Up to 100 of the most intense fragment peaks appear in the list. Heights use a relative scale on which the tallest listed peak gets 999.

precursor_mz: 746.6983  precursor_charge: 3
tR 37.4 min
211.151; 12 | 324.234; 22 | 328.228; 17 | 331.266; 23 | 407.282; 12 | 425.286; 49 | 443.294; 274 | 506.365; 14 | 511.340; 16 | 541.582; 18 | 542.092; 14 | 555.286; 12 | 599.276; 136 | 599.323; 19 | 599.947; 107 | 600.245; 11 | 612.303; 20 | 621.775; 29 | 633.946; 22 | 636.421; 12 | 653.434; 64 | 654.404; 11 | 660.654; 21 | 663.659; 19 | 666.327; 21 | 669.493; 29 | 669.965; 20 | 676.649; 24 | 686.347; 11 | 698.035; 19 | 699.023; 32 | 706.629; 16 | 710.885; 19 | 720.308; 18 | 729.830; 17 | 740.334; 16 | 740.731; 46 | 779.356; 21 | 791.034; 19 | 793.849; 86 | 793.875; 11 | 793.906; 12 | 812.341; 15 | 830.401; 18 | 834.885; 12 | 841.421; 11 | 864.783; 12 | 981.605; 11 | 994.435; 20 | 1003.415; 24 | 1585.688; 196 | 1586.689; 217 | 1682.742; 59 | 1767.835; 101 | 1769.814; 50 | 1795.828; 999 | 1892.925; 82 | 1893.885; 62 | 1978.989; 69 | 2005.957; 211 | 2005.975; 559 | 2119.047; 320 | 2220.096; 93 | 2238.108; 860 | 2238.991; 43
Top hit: HGEEFSSSSRHESQPIPLLT
Est. probability: 70%
Observed mass: 2237.073 Da
Fragment ions: 443.294 (y4) | 653.434 (y6) | 600.245 (b5) | 1585.688 (b14) | 1682.742 (b15) | 1795.828 (b16) | 2005.957 (b18) | 2119.047 (b19) | 328.228 (y3-H2O) | 425.286 (y4-H2O) | 720.308 (b13-H2O++) | 1767.835 (a16) | 2238.108 (p) | 324.234 (IPL internal) | 1586.689 (b14 iso1)

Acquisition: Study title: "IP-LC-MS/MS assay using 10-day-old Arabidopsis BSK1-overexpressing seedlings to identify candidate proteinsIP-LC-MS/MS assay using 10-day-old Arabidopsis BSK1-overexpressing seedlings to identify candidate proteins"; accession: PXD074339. This one is from Arabidopsis thaliana. Seedling proteins extracted in sucrose/Tris buffer, anti-GFP magnetic bead immunoprecipitation, DTT reduction, iodoacetamide alkylation, trypsin digestion; Easy-nLC 1200 coupled to timsTOF Pro LC-MS/MS. Sample details: material: seedlings; time: 10 days; extract: anti-GFP immunoprecipitation. Digestion protease: trypsin. Instrument: timsTOF Pro; fragmentation: CID.